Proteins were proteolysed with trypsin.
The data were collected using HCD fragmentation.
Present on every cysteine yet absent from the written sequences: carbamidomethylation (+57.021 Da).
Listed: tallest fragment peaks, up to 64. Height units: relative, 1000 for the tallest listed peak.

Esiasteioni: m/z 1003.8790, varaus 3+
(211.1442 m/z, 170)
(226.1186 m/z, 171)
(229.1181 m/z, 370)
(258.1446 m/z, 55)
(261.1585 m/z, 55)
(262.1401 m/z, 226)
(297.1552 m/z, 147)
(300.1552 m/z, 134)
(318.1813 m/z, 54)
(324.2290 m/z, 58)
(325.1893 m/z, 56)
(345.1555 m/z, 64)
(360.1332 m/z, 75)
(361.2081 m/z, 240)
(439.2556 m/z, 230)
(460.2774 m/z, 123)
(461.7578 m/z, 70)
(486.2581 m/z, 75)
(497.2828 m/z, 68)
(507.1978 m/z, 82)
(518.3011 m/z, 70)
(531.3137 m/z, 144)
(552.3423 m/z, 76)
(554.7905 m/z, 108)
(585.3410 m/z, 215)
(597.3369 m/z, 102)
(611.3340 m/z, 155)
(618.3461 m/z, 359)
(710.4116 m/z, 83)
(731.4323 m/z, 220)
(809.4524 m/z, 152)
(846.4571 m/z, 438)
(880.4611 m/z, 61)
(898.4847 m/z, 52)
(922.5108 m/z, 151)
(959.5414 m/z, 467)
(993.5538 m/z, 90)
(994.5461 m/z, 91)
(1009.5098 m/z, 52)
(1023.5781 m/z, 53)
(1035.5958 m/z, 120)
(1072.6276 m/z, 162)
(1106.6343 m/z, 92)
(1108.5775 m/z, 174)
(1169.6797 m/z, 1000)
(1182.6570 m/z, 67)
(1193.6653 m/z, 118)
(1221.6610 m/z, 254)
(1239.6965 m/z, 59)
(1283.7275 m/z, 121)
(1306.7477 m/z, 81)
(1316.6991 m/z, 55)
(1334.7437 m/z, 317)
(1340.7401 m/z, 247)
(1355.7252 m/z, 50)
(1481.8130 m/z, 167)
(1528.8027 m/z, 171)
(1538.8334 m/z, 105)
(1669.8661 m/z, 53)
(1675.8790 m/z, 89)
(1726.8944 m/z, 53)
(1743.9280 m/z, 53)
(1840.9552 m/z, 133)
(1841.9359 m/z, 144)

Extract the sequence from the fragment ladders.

For precursor m/z 1003.8790 and charge 3+: neutral mass 3008.615 Da.

Here is the y series, read from the C-terminus and starting from water plus a proton (19.018):
y2 262.1401: +243.1223 = tentatively D + K, or R + S, order unknown
y3 361.2081: +99.0680 = V
y4 460.2774: +99.0693 = V
y5 531.3137: +71.0363 = A
y6 618.3461: +87.0324 = S
y7 731.4323: +113.0862 = L/I
y8 846.4571: +115.0248 = D
y9 959.5414: +113.0843 = L/I
y10 1072.6276: +113.0862 = L/I
y11 1169.6797: +97.0521 = P
y12 1283.7275: +114.0478 = N
y13 1340.7401: +57.0126 = G
y15 1528.8027: +188.0626 = tentatively G + M, or S + T, order unknown
y16 1675.8790: +147.0763 = F
Delta (MH+ - last y): 1333.74 = a stretch of undetermined residues

Reading the b ions from the N-terminus, with a proton (1.007) as the start:
b2 229.1181: +228.1108 = tentatively D + L/I, or E + V, or M + P, order unknown
b3 300.1552: +71.0371 = A
b ion 1108.5775: +808.4223 = a stretch of undetermined residues
b ion 1221.6610: +113.0835 = L/I
b ion 1334.7437: +113.0827 = L/I
b ion 1481.8130: +147.0693 = F
b ion 1538.8334: +57.0204 = G
b ion 1669.8661: +131.0327 = M
b ion 1726.8944: +57.0283 = G

Putting the steps together: {228.1108}A{808.4223}LLFGMGNPLLDLSAVV{243.1223}. This is not a full sequence. L stands for leucine or isoleucine, which have the same mass.

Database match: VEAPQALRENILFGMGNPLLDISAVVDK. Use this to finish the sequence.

228.1108 Da is VE, whose residues add up to 228.111.
808.4223 Da is PQALREN, whose residues add up to 808.419.
243.1223 Da is DK, whose residues add up to 243.122.
Calculated mass 3008.600 Da; observed 3008.615 Da.

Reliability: 0.99
Explained peaks:
  211.1442 int PL
  226.1186 int PQ
  229.1181 b2
  258.1446 int SAV
  261.1585 int LF
  262.1401 y2
  297.1552 int APQ
  300.1552 b3
  318.1813 int LFG
  324.2290 int PLL
  325.1893 int NPL
  360.1332 int GMGN
  361.2081 y3
  439.2556 int PLLD
  460.2774 y4
  531.3137 y5
  552.3423 int PLLDI
  554.7905 b10^2+
  585.3410 y11^2+
  611.3340 b11^2+
  618.3461 y6
  731.4323 y7
  846.4571 y8
  959.5414 y9
  1072.6276 y10
  1108.5775 b10
  1169.6797 y11
  1193.6653 a11
  1221.6610 b11
  1283.7275 y12
  1306.7477 a12
  1316.6991 b25-NH3^2+
  1334.7437 b12
  1340.7401 y13
  1355.7252 y25^2+
  1481.8130 b13
  1528.8027 y15
  1538.8334 b14
  1669.8661 b15
  1675.8790 y16
  1726.8944 b16